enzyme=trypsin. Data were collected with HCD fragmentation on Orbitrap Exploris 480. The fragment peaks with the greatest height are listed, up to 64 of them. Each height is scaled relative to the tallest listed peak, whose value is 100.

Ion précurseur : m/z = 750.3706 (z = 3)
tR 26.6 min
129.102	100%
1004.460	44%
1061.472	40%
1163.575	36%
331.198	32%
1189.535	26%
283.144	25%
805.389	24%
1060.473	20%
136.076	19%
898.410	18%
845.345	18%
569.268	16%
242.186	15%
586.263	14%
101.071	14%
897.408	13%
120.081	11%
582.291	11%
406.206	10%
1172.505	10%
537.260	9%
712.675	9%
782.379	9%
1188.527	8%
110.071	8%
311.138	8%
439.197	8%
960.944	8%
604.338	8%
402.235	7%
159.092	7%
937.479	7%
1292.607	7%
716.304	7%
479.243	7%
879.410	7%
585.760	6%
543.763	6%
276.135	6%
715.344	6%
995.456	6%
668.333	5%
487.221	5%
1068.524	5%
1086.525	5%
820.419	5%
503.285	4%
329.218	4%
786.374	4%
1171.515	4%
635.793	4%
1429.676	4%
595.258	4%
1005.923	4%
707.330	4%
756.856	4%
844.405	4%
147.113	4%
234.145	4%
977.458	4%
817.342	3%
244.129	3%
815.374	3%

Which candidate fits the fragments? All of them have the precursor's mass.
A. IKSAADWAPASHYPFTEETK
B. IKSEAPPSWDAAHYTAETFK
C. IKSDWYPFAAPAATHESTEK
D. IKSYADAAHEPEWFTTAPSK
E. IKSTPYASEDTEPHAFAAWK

It's D: IKSYADAAHEPEWFTTAPSK.

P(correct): 99%
Interpreted peaks: 110.071 [imm H], 120.081 [imm F], 129.102 [y1-H2O], 136.076 [imm Y], 147.113 [y1], 159.092 [imm W], 234.145 [y2], 242.186 [b2], 329.218 [b3], 331.198 [y3], 402.235 [y4], 479.243 [b9(2+)], 503.285 [y5], 543.763 [b10(2+)], 582.291 [y10(2+)], 604.338 [y6], 712.675 [y19(3+)], 715.344 [y12(2+)], 786.374 [y14(2+)], 820.419 [b8], 879.410 [y16(2+)], 937.479 [y8], 960.944 [y17(2+)], 995.456 [y18-H2O(2+)], 1004.460 [y18(2+)], 1086.525 [b10], 1163.575 [y10], 1292.607 [y11], 1429.676 [y12]
Another precursor seems to contribute: YFQYDNVYSGSR/2 at m/z 749.84, with 311.138 [b2], 406.206 [y4], 439.197 [b3], 569.268 [y5], 668.333 [y6], 782.379 [y7], 897.408 [y8], 1060.473 [y9], 1188.527 [y10]